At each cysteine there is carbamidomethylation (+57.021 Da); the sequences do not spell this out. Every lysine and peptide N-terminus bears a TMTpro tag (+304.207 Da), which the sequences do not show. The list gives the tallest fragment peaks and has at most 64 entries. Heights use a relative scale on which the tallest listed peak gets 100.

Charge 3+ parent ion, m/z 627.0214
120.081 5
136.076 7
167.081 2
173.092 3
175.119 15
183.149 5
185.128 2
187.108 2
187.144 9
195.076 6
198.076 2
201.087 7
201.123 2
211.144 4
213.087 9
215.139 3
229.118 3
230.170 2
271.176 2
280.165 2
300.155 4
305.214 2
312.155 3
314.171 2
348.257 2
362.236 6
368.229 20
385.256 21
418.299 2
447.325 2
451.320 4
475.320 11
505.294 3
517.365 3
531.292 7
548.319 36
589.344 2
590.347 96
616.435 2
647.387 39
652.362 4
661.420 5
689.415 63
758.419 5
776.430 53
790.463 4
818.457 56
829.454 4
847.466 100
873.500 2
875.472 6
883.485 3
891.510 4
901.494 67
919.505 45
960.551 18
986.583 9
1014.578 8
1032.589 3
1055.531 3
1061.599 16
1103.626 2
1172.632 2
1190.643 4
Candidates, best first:
- GIDVETIAEVYPIR, probability 0.99
Formula: C79[13C]7H140N18[15N]2O26; Monoisotopic mass: 1878.0423 Da; Mass error: +0.0 ppm; Matched intensity: 91%; Cleavages seen: 12 of 13; Stretches of unproven order: P12-I13
Explained peaks: immonium Y (136.076), int AE-28 (173.092), y1 (175.119), int PI-28 (183.149), int IA (185.128), int TI-28 (187.144), int AE (201.087), int ID-28 (201.123), int PI (211.144), int TI (215.139), int ID (229.118), y2-17 (271.176), int AEV (300.155), cleaved tag (305.214), int IAE (314.171), b1 (362.236), y3-17 (368.229), y3 (385.256), a2 (447.325), b2 (475.320), y4-17 (531.292), y4 (548.319), b3 (590.347), y5 (647.387), a4 (661.420), b4 (689.415), y6-18 (758.419), y6 (776.430), a5 (790.463), b5 (818.457), y7-18 (829.454), y7 (847.466), a6 (891.510), b6-18 (901.494), b6 (919.505), y8 (960.551), b7-18 (1014.578), b7 (1032.589), y9 (1061.599), b8 (1103.626), y10-18 (1172.632), y10 (1190.643)

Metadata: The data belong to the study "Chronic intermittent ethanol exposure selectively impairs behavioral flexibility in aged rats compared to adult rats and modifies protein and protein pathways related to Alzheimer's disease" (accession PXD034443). Sample organism: Rattus norvegicus. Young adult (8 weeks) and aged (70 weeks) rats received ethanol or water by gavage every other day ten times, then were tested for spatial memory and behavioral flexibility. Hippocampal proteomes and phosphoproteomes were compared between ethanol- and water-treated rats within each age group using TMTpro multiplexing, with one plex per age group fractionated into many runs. Experimental condition: material: hippocampus; time: aged (70 weeks old at start); tmt mix: ethanol gavage and water gavage rats; fraction: 23. Digestion enzyme: trypsin. Acquisition was done on Q Exactive HF.